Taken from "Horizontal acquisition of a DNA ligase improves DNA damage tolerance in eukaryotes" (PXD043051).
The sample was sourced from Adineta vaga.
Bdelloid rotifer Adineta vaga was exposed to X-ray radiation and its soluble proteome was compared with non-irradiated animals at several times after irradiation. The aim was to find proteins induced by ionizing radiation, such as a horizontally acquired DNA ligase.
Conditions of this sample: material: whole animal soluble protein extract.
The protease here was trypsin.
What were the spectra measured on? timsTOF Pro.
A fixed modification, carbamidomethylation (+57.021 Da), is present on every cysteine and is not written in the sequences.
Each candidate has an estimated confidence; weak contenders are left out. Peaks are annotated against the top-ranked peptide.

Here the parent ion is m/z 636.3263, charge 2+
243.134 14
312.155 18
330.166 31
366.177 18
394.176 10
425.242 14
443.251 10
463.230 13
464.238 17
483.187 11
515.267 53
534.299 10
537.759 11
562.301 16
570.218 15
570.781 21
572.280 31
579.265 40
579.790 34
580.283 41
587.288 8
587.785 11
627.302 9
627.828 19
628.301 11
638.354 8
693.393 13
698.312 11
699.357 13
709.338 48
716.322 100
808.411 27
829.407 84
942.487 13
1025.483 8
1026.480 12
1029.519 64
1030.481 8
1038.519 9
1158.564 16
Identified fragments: 464.24 = y4; 579.27 = y5; 716.32 = y6; 829.41 = y7; 942.49 = y8; 1029.52 = y9; 515.27 = y9^2; 1158.56 = y10; 579.79 = y10^2; 243.13 = b2; 330.17 = b3; 443.25 = b4; 693.39 = b6; 808.41 = b7; 1038.52 = b9; 698.31 = y6-H2O; 463.23 = y8-NH3^2; 570.78 = y10-H2O^2; 312.16 = b3-H2O; 425.24 = b4-H2O; 366.18 = internal-LHD; 483.19 = internal-HDTE
Ranked matches:
1) IESILHDTESK	very strong, 99%
Modified residues: none
Monoisotopic mass: 1270.6405 Da
Share of listed intensity explained: 68%
Bond coverage: 8 of 10
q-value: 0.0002
Precursor neutral mass: 1270.638 Da
Order taken from the database: T8-E9, S10-K11